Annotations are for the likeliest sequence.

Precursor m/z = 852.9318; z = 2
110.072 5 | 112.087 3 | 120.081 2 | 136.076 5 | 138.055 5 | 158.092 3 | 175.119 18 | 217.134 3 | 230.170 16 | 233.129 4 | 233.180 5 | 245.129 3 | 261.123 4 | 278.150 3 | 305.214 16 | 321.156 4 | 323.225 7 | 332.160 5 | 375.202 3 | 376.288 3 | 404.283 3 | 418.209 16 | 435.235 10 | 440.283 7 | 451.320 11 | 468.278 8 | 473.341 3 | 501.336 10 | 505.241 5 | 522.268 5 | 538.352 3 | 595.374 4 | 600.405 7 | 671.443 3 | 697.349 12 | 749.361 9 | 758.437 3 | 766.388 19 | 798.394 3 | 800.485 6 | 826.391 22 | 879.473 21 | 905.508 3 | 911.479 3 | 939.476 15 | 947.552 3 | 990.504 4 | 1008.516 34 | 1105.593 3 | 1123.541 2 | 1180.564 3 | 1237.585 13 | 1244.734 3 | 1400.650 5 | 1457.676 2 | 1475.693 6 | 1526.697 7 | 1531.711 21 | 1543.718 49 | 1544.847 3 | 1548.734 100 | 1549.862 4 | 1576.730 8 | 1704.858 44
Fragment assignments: 112.087 -> imm. R-17, 120.081 -> imm. F, 136.076 -> imm. Y, 158.092 -> y1-17, 175.119 -> y1, 305.214 -> cleaved tag, 321.156 -> y2-17, 332.160 -> int(PFS), 418.209 -> y3-17, 435.235 -> y3, 440.283 -> a1, 468.278 -> b1, 505.241 -> y4-17, 522.268 -> y4, 697.349 -> b4, 749.361 -> y6-17, 766.388 -> y6, 798.394 -> a5, 826.391 -> b5, 879.473 -> y7, 911.479 -> a6, 939.476 -> b6, 990.504 -> y8-18, 1008.516 -> y8, 1123.541 -> y9, 1180.564 -> y10, 1237.585 -> y11, 1704.858 -> parent
Peptide call: (tmtpro)-YGGDEIPFSPYR
Confidence: very high, 99%
Monoisotopic mass: 1703.8480 Da
Matched intensity: 48%
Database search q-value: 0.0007
Protein's organism: Homo sapiens
Residues whose order the peaks leave open: P7-F8, P10-Y11

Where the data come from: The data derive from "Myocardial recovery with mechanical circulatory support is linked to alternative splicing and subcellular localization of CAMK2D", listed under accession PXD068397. Sample species: Homo sapiens. Digestion: trypsin. Instrument: Q Exactive HF-X. Fragment peaks have been charge-reduced to 1+ wherever their charge could be determined.